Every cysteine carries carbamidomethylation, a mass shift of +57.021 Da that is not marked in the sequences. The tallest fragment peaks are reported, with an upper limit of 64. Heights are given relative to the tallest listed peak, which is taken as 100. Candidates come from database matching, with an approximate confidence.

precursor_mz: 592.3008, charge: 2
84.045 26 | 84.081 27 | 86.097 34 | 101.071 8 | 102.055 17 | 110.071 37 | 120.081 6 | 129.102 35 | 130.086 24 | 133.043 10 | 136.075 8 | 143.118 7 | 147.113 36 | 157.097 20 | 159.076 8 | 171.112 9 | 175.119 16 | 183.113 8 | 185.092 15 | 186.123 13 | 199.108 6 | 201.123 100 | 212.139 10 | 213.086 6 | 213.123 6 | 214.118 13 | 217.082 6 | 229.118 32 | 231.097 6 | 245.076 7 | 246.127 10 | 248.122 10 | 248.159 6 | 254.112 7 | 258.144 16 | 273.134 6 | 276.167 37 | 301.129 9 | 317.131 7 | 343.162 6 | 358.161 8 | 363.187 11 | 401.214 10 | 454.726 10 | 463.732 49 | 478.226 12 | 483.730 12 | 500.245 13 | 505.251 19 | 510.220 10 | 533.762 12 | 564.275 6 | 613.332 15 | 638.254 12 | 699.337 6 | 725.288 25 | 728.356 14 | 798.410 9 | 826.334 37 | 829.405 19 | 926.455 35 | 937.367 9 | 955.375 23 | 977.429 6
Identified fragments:
ion	m/z
y1	147.113
y3	363.187
y4	500.245
y5	613.332
y6	728.356
y7	829.405
y8	926.455
y8++	463.732
b2	157.097
b3	258.144
b9++	454.726
y1-NH3	130.086
y9-H2O++	505.251
y10-H2O++	533.762
a2	129.102
int PTDIH	564.275
E-H2O immonium	84.045
K-NH3 immonium	84.081
L/I immonium	86.097
E immonium	102.055
H immonium	110.071
Best match: VGTPTDIHSEK - 99%
PTMs: none; Chemical formula: C50H82N14O19; Calculated mass: 1182.5881 Da; Error: -0.9 ppm; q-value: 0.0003; Protein: Ankyrin-2 (Ank2, Q8C8R3); Residues: 2230-2240; Protein's organism: Mus musculus; Order taken from the database: V1-G2

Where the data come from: Species: Mus musculus. Sample conditions: genotype: wild type. The proteins underwent trypsin digestion. Fragmentation by HCD; spectra measured on Q Exactive Plus.